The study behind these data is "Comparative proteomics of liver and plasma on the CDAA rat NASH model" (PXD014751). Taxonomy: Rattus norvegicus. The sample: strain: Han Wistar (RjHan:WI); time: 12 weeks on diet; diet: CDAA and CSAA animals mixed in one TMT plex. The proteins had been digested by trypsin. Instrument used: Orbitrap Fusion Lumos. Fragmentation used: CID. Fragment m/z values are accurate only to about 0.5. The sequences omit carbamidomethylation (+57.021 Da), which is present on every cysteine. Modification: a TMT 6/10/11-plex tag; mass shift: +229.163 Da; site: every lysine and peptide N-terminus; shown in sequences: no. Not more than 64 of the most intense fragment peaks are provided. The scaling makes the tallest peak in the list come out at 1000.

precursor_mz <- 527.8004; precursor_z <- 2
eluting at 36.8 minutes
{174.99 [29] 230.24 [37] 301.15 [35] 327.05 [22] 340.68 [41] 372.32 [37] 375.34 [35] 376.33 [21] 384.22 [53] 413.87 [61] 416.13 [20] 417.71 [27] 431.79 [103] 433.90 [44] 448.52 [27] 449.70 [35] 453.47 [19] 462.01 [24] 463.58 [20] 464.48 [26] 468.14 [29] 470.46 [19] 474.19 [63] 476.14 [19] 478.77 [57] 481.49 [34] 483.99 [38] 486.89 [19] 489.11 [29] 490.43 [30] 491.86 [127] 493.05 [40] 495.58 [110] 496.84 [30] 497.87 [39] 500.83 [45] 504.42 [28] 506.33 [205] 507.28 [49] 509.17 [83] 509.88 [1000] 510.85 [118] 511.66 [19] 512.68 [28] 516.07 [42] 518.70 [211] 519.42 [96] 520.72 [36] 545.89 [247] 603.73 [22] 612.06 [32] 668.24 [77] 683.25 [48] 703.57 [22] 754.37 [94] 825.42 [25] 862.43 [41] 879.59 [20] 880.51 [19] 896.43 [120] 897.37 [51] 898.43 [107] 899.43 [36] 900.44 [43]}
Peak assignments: 174.99 y1+ +R, 489.11 y4+ +NSL, 683.25 y6+ +HG, 754.37 y7+ +A, 301.15 b1+ +A, 372.32 b2+ +A, 509.17 b3+ +H, 862.43 b7-H2O+, 518.70 prec-H2O++
Top hit: AAHGNSLR
Chance of being right: 99%
Could also be: nothing close
Mods: only the fixed ones
Calculated monoisotopic mass: 1053.5882 Da
Precursor mass error: -1.9 ppm
Cleavages seen: 5 of 7
Neutral mass: 1053.586 Da
Order not shown by the fragments: N5-L7